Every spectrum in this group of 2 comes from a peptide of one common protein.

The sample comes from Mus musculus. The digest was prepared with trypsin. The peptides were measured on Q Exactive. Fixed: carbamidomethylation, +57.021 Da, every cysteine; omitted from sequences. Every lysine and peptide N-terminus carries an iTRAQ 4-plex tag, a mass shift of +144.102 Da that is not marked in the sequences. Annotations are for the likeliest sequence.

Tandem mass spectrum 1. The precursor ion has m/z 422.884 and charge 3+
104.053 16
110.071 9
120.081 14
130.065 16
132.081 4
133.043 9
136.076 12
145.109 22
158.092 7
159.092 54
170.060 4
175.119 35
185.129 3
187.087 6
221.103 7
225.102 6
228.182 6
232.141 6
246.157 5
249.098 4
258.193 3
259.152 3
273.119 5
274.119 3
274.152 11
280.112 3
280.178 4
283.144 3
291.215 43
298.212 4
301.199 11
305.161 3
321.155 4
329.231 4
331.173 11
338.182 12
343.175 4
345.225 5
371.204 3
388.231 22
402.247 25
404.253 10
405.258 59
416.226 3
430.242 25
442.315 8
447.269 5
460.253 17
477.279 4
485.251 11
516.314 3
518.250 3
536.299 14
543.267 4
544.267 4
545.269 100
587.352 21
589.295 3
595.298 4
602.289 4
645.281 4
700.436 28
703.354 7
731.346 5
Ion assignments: y_1 291.215, y_2 405.258, y_3 536.299, b_1 274.152, b_2 331.173, b_3 430.242, b_4 545.269, b_5 731.346, y_2-NH3 388.231, a_1 246.157, a_3 402.247, a_5 703.354, imm. M 104.053, imm. W 159.092, whole tag 145.109
Possible identities:
* EGVDWMNK	near certain, 99%

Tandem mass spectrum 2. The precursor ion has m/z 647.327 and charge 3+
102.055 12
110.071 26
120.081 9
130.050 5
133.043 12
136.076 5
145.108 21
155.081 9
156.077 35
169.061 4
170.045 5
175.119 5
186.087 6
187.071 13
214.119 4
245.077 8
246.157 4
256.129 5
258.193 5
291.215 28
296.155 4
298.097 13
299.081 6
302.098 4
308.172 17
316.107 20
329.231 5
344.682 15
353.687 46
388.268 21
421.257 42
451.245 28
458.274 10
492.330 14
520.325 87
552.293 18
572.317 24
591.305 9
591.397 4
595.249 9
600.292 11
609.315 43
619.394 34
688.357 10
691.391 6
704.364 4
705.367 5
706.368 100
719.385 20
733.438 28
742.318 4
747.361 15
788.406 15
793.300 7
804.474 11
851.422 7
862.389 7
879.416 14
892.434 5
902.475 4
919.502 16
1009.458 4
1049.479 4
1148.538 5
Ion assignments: y_1 291.215, y_2 451.245, y_3 552.293, y_4 609.315, y_5 706.368, y_5(2+) 353.687, y_7 892.434, b_1 308.172, b_2 421.257, b_3 520.325, b_4 619.394, b_5 733.438, b_6 804.474, b_7 919.502, y_4-H2O 591.305, y_4-H2O(2+) 296.155, y_5-H2O 688.357, y_5-H2O(2+) 344.682, b_7-NH3 902.475, a_3 492.330, a_4 591.397, int. PG 155.081, int. NA 186.087, int. AD 187.071, int. VN 214.119, int. DE 245.077, int. PGT 256.129, int. DEG 302.098, imm. E 102.055, imm. C(cam) 133.043, imm. Y 136.076, whole tag 145.108
Possible identities:
* YLVVNADEGEPGTCK	near certain, 99%

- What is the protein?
  NADH dehydrogenase [ubiquinone] flavoprotein 1, mitochondrial (Ndufv1, Q91YT0).

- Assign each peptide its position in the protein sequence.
  YLVVNADEGEPGTCK (112-126), EGVDWMNK (387-394).

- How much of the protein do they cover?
  They cover 5% of the protein, 23 of its 464 residues.